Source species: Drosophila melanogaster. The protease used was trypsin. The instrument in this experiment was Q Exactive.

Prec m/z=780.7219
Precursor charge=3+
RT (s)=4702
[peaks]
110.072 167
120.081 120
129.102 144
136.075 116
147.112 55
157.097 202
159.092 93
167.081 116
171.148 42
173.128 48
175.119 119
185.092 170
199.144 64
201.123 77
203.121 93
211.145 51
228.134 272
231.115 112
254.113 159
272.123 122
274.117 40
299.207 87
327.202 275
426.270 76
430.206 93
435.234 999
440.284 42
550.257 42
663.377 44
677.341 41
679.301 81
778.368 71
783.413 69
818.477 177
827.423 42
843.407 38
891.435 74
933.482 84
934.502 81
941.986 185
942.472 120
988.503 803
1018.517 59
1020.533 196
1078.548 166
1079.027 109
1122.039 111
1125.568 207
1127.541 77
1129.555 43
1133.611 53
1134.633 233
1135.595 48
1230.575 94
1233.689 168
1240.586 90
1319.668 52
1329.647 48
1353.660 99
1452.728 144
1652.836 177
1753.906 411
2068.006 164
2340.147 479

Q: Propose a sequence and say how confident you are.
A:
1. PSSWETSLVLDHPLVEDPYR (confidence 99%)

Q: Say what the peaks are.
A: 110.07 [immonium H], 136.08 [immonium Y], 157.10 [a2], 159.09 [immonium W], 167.08 [b2-H2O], 173.13 [int SL-CO], 175.12 [y1], 185.09 [b2], 201.12 [int SL], 211.15 [int PL], 254.11 [b3-H2O], 272.12 [b3], 274.12 [int SW], 435.23 [y3], 550.26 [y4], 677.34 [y11^2+], 679.30 [y5], 778.37 [y6], 783.41 [y13^2+], 941.99 [y16^2+], 988.50 [y8], 1078.55 [y18^2+], 1122.04 [y19^2+], 1125.57 [y9], 1240.59 [y10], 1353.66 [y11], 1452.73 [y12], 1652.84 [y14], 1753.91 [y15], 2340.15 [p]

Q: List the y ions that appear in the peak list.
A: y1, y3, y4, y5, y6, y8, y9, y10, y11, y12, y13, y14, y15, y16, y18 and y19.

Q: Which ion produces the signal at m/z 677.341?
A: It is y11^2+ at m/z 677.341: the last 11 residues (LDHPLVEDPYR), charge 2+.

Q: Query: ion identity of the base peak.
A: m/z: 435.234 | Ion: y3 | Description: the last 3 residues (PYR), charge 1+

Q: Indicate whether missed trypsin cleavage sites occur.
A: None present.